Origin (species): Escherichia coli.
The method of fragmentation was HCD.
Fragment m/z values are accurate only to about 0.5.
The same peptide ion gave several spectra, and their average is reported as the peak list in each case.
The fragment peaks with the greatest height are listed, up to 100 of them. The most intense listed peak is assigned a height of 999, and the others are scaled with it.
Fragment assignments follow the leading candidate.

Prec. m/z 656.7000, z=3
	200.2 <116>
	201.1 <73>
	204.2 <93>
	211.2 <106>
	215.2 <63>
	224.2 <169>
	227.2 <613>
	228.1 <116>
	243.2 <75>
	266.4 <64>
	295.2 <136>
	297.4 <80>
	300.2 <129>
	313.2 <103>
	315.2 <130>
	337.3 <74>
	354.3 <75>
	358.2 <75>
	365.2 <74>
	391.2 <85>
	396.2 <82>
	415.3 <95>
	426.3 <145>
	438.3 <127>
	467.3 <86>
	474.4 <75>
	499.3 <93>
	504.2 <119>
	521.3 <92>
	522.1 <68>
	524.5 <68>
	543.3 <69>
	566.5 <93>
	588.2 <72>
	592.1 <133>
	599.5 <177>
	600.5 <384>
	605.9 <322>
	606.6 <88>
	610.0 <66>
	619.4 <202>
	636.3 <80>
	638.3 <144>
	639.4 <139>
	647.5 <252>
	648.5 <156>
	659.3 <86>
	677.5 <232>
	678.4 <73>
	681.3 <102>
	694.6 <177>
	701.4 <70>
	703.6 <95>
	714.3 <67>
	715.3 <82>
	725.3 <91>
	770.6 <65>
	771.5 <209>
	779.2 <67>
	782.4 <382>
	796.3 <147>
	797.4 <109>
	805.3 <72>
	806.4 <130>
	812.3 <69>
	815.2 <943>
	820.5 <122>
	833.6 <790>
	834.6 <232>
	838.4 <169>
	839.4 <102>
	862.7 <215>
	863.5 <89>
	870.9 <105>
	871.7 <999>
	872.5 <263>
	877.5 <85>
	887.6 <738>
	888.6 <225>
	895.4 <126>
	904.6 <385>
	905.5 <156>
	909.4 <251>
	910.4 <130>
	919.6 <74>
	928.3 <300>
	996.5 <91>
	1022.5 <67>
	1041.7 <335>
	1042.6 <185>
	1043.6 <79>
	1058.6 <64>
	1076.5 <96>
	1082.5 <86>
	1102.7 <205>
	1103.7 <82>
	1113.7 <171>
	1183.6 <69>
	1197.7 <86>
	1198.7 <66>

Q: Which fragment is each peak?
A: 337.3 [y3 +L[Label:13C(6)]AK] | 438.3 [y4 +T] | 566.5 [y5 +Q] | 833.6 [y8 +PGI] | 904.6 [y9 +A] | 1041.7 [y10 +H] | 521.3 [y10^2+] | 1197.7 [y12 +GV] | 599.5 [y12^2+] | 815.2 [y16^2+] | 871.7 [y17^2+ +L] | 928.3 [y18^2+ +L] | 227.2 [b2 +IL] | 636.3 [b13-18^2+] | 771.5 [b7 or y15^2+] | 834.6 [y8 isotope] | 905.5 [y9 isotope] | 1042.6 [y10 isotope] | 1198.7 [y12 isotope]

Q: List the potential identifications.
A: {"ILLSNDDGVHAPGIQTL[Label:13C(6)]AK": "99%"}

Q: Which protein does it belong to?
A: 5'/3'-nucleotidase SurE (surE, P0A840), residues 3 to 21.